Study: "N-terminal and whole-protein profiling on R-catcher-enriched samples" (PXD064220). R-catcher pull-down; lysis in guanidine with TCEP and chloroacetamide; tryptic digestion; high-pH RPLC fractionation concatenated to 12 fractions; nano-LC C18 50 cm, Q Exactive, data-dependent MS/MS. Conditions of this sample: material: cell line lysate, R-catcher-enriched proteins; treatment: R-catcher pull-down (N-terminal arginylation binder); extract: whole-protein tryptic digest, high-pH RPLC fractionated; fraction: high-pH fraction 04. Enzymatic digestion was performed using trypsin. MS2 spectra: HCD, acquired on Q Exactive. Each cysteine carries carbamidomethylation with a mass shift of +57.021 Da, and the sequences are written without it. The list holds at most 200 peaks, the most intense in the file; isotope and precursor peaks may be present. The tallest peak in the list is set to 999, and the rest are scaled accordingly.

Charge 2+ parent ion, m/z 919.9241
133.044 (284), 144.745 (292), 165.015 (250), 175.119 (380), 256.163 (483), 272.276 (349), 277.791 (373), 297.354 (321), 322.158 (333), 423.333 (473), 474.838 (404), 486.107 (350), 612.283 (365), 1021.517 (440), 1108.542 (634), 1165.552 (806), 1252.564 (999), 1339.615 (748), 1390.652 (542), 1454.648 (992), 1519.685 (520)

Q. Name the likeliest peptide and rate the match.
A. AALEDSSGSSELQEIM(ox)R (99%)

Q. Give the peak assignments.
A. 175.119 y1 | 256.163 b3 | 322.158 y2 | 1021.517 y8 | 1108.542 y9 | 1165.552 y10 | 1252.564 y11 | 1339.615 y12 | 1390.652 y13-CH4SO | 1454.648 y13 | 1519.685 y14-CH4SO

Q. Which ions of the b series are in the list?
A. b3.

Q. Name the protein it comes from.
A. Epidermal growth factor receptor kinase substrate 8 (EPS8, Q12929), residues 782 to 798.

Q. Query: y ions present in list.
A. y1, y2, y8, y9, y10, y11, y12 and y13.

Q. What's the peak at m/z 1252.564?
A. It is y11 at m/z 1252.564: the last 11 residues (SGSSELQEIMR), charge 1+.